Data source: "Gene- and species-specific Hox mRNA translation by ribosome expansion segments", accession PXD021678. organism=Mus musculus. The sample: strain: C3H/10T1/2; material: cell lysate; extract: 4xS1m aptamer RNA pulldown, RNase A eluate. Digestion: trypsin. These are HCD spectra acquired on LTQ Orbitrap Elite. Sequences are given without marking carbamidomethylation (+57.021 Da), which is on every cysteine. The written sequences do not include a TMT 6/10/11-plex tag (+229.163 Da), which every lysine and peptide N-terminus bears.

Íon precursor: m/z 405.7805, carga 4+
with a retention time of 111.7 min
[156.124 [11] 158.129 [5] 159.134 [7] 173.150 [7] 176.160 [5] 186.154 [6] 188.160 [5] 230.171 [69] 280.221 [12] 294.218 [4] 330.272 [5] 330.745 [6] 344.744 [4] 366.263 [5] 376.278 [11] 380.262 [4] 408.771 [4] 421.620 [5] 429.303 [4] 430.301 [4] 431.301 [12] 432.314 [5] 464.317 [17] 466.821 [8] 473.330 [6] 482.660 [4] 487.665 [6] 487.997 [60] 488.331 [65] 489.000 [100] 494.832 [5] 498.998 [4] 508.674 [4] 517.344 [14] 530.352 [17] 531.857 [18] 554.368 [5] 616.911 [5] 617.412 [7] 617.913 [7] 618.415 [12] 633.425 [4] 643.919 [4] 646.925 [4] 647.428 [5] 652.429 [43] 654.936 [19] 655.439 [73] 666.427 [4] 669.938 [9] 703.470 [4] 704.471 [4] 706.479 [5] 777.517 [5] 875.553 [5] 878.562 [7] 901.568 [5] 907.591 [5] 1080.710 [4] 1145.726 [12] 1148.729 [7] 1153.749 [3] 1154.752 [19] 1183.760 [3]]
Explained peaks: 376.28 = y1, 431.30 = y4++, 466.82 = y5++, 517.34 = y6++, 294.22 = b1++, 344.74 = b2++, 380.26 = b3++, 408.77 = b4++, 230.17 = intact tag
Best match: KTAGAKK, fairly high, 90%
PTMs: only the fixed ones | Mass error: +1.4 ppm | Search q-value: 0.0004 | Measured neutral mass: 1619.093 Da